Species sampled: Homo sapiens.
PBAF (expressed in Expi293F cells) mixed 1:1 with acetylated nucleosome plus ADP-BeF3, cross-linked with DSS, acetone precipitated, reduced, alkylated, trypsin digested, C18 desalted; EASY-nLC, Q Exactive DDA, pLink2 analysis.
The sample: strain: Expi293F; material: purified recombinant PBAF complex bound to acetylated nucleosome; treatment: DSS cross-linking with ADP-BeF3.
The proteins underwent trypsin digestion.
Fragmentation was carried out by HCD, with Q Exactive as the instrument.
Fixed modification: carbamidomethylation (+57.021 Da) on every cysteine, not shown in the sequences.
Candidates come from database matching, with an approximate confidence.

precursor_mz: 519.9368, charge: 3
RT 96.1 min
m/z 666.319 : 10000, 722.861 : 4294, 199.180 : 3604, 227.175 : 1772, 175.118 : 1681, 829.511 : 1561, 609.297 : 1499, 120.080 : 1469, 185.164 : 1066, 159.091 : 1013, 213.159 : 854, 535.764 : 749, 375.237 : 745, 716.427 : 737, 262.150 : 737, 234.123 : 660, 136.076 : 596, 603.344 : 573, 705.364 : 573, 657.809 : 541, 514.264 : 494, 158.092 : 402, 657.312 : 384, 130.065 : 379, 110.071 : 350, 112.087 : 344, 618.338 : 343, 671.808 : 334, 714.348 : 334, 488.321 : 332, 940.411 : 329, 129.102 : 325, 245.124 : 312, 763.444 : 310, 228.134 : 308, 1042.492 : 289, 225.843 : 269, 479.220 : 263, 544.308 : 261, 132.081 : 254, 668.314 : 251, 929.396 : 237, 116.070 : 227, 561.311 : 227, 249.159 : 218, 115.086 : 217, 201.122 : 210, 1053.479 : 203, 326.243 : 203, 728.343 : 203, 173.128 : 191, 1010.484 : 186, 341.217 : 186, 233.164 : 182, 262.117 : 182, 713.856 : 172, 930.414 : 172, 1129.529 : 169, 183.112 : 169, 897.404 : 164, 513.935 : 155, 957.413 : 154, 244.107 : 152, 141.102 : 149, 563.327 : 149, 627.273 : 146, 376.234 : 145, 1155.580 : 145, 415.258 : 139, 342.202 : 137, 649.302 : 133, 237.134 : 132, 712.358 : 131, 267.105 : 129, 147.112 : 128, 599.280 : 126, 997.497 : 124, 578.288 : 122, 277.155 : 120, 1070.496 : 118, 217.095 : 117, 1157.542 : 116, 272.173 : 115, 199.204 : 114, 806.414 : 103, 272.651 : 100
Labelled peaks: 666.319: y11++; 722.861: y12++; 199.180: a2; 227.175: b2; 175.118: y1; 609.297: y10++; 120.080: imm F; 159.091: imm W; 535.764: y9++; 375.237: y3; 262.150: y2; 234.123: internal-NF-CO; 705.364: y6; 657.809: y11-NH3++; 514.264: parent-NH3+++; 158.092: y1-NH3; 657.312: y11-H2O++; 112.087: imm R-NH3; 618.338: y5; 714.348: y12-NH3++; 940.411: y8-NH3; 245.124: y2-NH3; 228.134: internal-LN; 479.220: y8++; 561.311: y4; 201.122: internal-IS; 173.128: internal-IS-CO; 341.217: b3; 262.117: internal-NF; 713.856: y12-H2O++; 183.112: internal-IS-H2O; 513.935: parent-H2O+++; 244.107: internal-GW; 997.497: b9
Interpretation: ILNFLTESGWISR, carrying a sodium ion in place of a proton (+21.982 Da) at an undetermined site [fairly confident, 90%]
Protein match: Transcriptional adapter 2-beta (TADA2B, Q86TJ2); Species: Homo sapiens